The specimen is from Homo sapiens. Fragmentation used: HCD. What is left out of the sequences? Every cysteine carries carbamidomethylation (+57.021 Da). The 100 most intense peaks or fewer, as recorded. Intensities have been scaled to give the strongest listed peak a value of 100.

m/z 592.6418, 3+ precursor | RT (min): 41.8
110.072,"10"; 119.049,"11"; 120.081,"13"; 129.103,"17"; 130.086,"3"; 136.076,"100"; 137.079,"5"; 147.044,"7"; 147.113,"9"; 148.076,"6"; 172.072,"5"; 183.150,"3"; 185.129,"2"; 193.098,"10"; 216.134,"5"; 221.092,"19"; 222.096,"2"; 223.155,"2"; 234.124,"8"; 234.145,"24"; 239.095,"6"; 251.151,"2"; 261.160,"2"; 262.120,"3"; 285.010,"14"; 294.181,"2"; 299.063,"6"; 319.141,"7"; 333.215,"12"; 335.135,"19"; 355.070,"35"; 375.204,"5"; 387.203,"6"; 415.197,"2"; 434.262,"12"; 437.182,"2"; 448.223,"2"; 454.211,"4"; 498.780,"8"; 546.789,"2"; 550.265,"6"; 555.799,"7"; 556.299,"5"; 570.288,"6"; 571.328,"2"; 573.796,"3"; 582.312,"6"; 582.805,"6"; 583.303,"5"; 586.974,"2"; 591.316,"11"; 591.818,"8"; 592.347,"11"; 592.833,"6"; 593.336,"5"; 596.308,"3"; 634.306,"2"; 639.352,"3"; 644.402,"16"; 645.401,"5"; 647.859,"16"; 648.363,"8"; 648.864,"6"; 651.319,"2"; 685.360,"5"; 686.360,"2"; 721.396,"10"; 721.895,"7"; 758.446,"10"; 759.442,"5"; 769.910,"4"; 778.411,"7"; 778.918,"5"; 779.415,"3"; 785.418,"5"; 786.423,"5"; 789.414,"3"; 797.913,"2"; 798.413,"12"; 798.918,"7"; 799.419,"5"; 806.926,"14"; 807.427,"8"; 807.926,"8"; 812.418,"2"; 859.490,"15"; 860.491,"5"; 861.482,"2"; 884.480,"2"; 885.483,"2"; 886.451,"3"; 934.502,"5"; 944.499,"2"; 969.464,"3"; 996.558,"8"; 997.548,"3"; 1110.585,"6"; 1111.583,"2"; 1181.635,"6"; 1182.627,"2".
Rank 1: YGNFLANHTNPLTVSK, probability 0.99
Calculated mass: 1774.9002 Da
Precursor error: +1.9 ppm
Explained intensity: 70%
Backbone bonds with an ion: 14 of 15
Protein match: V-type proton ATPase subunit d 2 (ATP6V0D2, Q8N8Y2)
Position in protein: 54-69
Species: Homo sapiens
Precursor neutral mass: 1774.904 Da
Order taken from the database: P11-L12
Annotation: H immonium (110.07) | F immonium (120.08) | y1-H2O (129.10) | y1-NH3 (130.09) | Y immonium (136.08) | Y immonium M+1 (137.08) | y1 (147.11) | int(GN) (172.07) | int(LA) (185.13) | a2 (193.10) | y2-H2O (216.13) | b2 (221.09) | b2 M+1 (222.10) | int(NF-CO) (234.12) | y2 (234.15) | int(FL) (261.16) | int(NF) (262.12) | int(GNF) (319.14) | y3 (333.22) | b3 (335.14) | int(NFL) (375.20) | y4 (434.26) | y9++ (498.78) | y10-H2O++ (546.79) | y10++ (555.80) | y10++ M+1 (556.30) | y11-H2O++ (582.31) | y11-NH3++ (582.81) | y11-NH3++ M+1 (583.30) | p-NH3+++ (586.97) | y12-NH3++ (639.35) | y6 (644.40) | y6 M+1 (645.40) | y12++ (647.86) | y12++ M+1 (648.36) | y12++ M+2 (648.86) | y13++ (721.40) | y13++ M+1 (721.90) | y7 (758.45) | y14-NH3++ (769.91) | y14++ (778.41) | y14++ M+1 (778.92) | y14++ M+2 (779.42) | y15-H2O++ (797.91) | y15-NH3++ (798.41) | y15-NH3++ M+1 (798.92) | y15-NH3++ M+2 (799.42) | y15++ (806.93) | y15++ M+1 (807.43) | y15++ M+2 (807.93) | y8 (859.49) | y8 M+1 (860.49) | y9 (996.56) | y10 (1110.59) | y10 M+1 (1111.58) | y11 (1181.64)